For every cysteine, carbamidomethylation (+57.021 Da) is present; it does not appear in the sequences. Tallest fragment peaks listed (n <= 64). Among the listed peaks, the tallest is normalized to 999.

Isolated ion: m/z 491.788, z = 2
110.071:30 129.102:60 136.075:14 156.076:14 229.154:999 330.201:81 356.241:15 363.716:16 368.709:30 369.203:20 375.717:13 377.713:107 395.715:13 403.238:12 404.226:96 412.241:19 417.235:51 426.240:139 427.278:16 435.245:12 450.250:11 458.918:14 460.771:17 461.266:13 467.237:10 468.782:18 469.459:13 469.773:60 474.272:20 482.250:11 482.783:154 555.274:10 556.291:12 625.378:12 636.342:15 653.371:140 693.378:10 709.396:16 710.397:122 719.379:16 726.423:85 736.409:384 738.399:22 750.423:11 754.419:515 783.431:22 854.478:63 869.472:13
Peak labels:
229.154  y2 +PL
330.201  y3 +T
556.291  y5 +PE
783.431  y7 +RA
854.478  y8 +A
356.241  b3 +KAR
427.278  b4 +A
653.371  b6 +PE
754.419  b7 +T
377.713  b7++
426.240  b8++ +P
636.342  b6-NH3
736.409  b7-H2O
368.709  b7-H2O++
369.203  b7-NH3++
417.235  b8-H2O++
625.378  a6
726.423  a7
482.783  precursor-H2O++
Sequence: KARAPETPL
Posterior probability: 0.99
Calculated monoisotopic mass: 981.5607 Da
Share of listed intensity explained: 80%
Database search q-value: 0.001
Protein's organism: Homo sapiens
Observed mass: 981.561 Da
Specificity: one end was not made by the enzyme

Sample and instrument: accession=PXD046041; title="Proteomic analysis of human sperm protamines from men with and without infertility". The analysed material came from Homo sapiens. Experimental condition: material: sperm; extract: acid-extracted protamines, gel bands of protamine 1 and 2. Peptides were generated by digestion with chymotrypsin. Acquired on Orbitrap Fusion Lumos.